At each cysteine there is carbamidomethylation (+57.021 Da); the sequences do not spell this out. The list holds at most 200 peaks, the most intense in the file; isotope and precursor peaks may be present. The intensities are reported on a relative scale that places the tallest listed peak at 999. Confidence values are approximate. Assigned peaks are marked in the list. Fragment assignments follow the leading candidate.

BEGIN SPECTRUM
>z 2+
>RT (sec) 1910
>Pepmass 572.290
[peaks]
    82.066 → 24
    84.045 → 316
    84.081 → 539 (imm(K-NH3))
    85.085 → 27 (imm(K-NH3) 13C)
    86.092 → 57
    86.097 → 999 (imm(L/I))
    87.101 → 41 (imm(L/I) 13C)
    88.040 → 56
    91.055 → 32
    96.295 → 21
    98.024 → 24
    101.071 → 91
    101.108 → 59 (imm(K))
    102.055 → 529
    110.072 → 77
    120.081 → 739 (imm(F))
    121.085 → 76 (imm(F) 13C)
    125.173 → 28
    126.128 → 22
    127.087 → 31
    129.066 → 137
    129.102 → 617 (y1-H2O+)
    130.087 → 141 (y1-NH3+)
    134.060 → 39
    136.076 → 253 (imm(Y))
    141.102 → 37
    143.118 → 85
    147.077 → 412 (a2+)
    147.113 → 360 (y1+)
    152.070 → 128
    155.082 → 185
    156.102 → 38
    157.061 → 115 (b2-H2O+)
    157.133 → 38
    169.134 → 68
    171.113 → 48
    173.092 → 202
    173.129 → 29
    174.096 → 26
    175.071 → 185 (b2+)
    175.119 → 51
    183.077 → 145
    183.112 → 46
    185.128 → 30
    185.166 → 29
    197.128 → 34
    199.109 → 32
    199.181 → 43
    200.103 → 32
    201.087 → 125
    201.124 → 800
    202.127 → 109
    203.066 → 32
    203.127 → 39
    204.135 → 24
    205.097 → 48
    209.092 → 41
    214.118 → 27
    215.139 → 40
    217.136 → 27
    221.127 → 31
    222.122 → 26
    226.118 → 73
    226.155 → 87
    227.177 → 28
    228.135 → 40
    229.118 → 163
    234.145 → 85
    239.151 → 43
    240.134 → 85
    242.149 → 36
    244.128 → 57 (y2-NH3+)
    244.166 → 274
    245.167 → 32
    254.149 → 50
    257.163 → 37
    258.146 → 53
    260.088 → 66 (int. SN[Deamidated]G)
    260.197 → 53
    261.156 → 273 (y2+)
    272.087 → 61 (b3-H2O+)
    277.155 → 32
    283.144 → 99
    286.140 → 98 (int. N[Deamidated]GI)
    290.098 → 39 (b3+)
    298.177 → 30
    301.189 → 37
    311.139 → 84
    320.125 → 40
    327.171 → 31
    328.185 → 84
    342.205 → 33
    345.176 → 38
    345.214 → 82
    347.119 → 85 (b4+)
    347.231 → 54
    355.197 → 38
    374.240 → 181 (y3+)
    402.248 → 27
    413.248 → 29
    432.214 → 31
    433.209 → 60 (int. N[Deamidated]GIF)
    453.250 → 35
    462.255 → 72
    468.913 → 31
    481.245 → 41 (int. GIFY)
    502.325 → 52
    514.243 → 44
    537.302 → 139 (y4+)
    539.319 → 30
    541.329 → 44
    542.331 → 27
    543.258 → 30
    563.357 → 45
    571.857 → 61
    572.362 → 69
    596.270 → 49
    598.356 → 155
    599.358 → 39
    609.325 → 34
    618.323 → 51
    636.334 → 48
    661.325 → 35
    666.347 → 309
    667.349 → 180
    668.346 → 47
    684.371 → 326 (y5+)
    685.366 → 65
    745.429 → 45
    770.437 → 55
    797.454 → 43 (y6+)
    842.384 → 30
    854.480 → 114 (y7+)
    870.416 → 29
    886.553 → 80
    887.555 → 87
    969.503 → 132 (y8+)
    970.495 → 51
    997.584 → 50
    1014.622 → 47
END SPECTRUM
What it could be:
1. SSN[Deamidated]GIFYLNK | firm, 99%
Modifications: deamidation on N3
Explained intensity: 44%
Cleavages seen: 8 of 9
Source protein: Rubredoxin (ANACAC_00413, B0MA39)
Location: 99-108
Taxon: Anaerostipes caccae
Residues the ladder does not order: none

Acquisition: The study's record names Anaerostipes caccae and Pseudoramibacter alactolyticus. Conditions of this sample: material: cells; time: mid-exponential phase. The digest was prepared with trypsin. MS2 spectra: HCD, acquired on Q Exactive.